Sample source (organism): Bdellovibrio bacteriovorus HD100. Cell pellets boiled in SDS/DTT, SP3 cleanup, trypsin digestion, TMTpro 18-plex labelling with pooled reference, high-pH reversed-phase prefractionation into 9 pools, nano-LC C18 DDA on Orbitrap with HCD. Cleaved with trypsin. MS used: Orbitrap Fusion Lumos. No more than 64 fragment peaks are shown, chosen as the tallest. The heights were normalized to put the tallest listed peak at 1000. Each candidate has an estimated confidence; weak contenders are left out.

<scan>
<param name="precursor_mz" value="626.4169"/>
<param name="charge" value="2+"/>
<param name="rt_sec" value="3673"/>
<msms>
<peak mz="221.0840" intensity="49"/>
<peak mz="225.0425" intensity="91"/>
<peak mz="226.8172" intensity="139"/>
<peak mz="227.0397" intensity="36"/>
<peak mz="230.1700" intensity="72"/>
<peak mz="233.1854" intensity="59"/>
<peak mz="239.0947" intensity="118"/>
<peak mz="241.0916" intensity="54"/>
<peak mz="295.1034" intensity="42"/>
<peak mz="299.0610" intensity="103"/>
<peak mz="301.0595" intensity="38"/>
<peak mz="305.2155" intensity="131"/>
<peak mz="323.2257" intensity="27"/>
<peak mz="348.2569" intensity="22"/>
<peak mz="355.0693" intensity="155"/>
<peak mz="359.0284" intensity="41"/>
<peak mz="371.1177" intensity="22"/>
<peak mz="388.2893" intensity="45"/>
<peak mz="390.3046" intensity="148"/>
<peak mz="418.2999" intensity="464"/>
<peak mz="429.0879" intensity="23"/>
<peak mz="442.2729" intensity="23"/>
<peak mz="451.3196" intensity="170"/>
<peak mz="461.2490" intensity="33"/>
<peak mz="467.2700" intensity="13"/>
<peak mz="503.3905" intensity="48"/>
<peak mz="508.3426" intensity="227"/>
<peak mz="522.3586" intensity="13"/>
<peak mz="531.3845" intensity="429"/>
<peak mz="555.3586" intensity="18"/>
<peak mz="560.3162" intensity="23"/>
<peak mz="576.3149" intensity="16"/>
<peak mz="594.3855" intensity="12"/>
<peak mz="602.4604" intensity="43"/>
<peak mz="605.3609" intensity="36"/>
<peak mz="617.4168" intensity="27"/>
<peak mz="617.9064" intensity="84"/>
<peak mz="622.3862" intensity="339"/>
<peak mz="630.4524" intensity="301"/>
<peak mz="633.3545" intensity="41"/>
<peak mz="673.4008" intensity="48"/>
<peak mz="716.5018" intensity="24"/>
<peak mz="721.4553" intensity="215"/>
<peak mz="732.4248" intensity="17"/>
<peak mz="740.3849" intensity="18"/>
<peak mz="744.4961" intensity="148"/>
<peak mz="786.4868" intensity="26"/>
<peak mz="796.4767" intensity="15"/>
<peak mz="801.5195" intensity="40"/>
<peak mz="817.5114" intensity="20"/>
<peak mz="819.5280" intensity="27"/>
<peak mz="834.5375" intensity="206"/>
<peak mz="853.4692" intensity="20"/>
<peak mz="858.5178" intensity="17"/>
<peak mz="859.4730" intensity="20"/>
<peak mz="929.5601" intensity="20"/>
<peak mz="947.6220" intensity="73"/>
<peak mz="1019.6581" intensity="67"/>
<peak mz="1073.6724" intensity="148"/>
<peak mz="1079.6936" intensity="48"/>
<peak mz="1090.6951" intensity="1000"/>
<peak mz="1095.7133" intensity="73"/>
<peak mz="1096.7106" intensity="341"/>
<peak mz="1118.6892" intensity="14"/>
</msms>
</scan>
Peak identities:
451.32,y1
522.36,y2
721.46,y5
834.54,y6
418.30,b1
531.38,b2
801.52,b6
817.51,y6-NH3
390.30,a1
503.39,a2
617.42,precursor-H2O^2+
617.91,precursor-NH3^2+
305.22,cleaved tag
Call: [+304.2071]-LIAAGAK[+304.2071]
Probability: 35%
Could also be: [+304.2071]-LLAAGAK[+304.2071] - 35%